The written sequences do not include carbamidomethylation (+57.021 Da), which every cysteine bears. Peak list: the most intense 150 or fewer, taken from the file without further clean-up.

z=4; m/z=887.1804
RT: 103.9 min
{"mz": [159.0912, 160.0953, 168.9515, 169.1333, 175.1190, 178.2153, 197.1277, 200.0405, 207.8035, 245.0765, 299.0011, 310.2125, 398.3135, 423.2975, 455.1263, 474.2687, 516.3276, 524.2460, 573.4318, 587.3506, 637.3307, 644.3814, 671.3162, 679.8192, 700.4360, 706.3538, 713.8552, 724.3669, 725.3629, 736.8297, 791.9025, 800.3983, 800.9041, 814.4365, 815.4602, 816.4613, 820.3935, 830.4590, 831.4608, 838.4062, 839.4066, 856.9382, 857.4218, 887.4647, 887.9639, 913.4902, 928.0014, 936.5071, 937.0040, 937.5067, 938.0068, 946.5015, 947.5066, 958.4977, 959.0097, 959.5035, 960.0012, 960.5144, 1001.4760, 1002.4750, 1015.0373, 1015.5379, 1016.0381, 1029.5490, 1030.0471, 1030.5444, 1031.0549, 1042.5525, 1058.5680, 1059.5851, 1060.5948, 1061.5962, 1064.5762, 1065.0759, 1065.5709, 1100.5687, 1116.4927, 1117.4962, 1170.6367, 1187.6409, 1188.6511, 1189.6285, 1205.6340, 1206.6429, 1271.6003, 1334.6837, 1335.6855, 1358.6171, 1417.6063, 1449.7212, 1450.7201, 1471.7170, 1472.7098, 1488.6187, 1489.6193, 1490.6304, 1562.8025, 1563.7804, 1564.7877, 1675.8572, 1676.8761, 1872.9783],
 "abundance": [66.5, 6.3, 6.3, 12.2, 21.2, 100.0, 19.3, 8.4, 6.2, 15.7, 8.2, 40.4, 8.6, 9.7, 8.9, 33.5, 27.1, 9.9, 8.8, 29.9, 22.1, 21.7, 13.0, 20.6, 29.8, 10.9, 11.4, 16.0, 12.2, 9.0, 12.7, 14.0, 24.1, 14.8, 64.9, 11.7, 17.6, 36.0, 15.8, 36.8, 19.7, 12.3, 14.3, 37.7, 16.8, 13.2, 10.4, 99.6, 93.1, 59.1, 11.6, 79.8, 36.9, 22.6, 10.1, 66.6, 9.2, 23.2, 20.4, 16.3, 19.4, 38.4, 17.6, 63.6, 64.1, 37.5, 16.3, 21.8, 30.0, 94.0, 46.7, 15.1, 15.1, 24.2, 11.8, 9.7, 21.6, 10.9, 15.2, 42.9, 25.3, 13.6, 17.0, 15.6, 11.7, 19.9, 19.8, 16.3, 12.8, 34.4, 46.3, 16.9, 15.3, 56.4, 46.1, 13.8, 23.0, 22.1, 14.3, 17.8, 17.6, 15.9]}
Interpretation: TVHADLSNYDEDGAWPVLLDEFVEWQK(gg)VR
Estimated probability: 99%
Modified residues: a diglycine remnant of ubiquitin on K27; Calculated monoisotopic mass: 3544.6899 Da; Mass error: +0.7 ppm; Protein: DCN1-like protein 5 (DCUN1D5, Q9BTE7); Location: 206-234; Protein's organism: Homo sapiens; Order not shown by the fragments: T1-D5, E11-G13, P16-V17, K27-V28
Annotation: 159.0912 is Imm-W; 160.0953 is Imm-W iso1; 169.1333 is int. PV-CO; 175.1190 is y1; 197.1277 is int. PV; 245.0765 is int. DE; 310.2125 is int. PVL; 423.2975 is int. PVLL; 516.3276 is y3; 524.2460 is b5; 637.3307 is b6; 644.3814 is y4; 706.3538 is b7-H2O; 724.3669 is b7; 820.3935 is b8-H2O; 830.4590 is y5; 831.4608 is y5 iso1; 838.4062 is b8; 839.4066 is b8 iso1; 928.0014 is y14-NH3(2+); 936.5071 is y14(2+); 937.0040 is y14(2+) iso1; 937.5067 is y14(2+) iso2; 938.0068 is y14(2+) iso3; 959.5035 is y6; 960.5144 is y6 iso1; 1001.4760 is b9; 1002.4750 is b9 iso1; 1029.5490 is y15(2+); 1030.0471 is y15(2+) iso1; 1030.5444 is y15(2+) iso2; 1031.0549 is y15(2+) iso3; 1058.5680 is y7; 1065.0759 is y16(2+); 1065.5709 is y16(2+) iso1; 1116.4927 is b10; 1117.4962 is b10 iso1; 1187.6409 is y8-H2O; 1188.6511 is y8-H2O iso1; 1205.6340 is y8; 1206.6429 is y8 iso1; 1334.6837 is y9; 1335.6855 is y9 iso1; 1358.6171 is b24(2+); 1417.6063 is b13; 1449.7212 is y10; 1450.7201 is y10 iso1; 1488.6187 is b14; 1489.6193 is b14 iso1; 1490.6304 is b14 iso2; 1562.8025 is y11; 1675.8572 is y12

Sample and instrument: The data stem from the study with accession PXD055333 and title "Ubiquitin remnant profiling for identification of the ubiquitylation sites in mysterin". This sample is of Homo sapiens origin. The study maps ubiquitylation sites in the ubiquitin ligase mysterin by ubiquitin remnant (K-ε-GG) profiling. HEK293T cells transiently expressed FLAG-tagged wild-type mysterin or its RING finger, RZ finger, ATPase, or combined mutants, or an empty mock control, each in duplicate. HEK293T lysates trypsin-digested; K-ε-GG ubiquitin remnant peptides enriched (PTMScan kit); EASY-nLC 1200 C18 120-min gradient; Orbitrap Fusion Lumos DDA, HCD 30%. Recorded for this sample: strain: HEK293T; material: cells; genotype: mysterin RING finger mutant (H4014N) overexpression; extract: K-ε-GG ubiquitin remnant peptide enrichment. Digestion was done with trypsin. The fragmentation method was HCD, and the measurements were made on Orbitrap Fusion Lumos.